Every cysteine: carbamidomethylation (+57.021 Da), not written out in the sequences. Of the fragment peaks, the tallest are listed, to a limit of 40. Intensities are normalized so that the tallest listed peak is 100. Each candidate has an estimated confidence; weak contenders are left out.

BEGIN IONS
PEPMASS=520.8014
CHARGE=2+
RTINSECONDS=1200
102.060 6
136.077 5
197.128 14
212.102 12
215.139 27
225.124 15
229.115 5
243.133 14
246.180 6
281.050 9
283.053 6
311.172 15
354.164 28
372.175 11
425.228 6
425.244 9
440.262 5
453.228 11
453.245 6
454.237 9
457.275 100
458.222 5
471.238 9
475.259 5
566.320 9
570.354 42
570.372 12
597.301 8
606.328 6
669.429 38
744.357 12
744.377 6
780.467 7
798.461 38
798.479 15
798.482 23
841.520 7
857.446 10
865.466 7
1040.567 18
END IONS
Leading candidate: ELEVIPNVK
Match probability: 99%
Chemical formula: C47H81N11O15
Monoisotopic mass: 1039.5914 Da
Intensity explained: 61%
Cleavages seen: 5 of 8
From protein: FERM domain-containing protein (TcWFU_006223, A0ABR4QE93)
Residues: 528-536
Interpreted peaks: 212.102 is internal PN | 215.139 is a2 | 225.124 is b2-H2O | 229.115 is internal EV | 243.133 is b2 | 246.180 is y2 | 311.172 is internal PNV | 354.164 is b3-H2O | 372.175 is b3 | 453.228 is b4-H2O | 457.275 is y4 | 471.238 is b4 | 566.320 is b5-H2O | 570.354 is y5 | 669.429 is y6 | 780.467 is y7-H2O | 798.479 is y7

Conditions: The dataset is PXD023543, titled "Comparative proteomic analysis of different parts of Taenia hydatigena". The sample was prepared from Taenia hydatigena. The protease here was trypsin. Measurements were performed with TripleTOF 5600 as the instrument.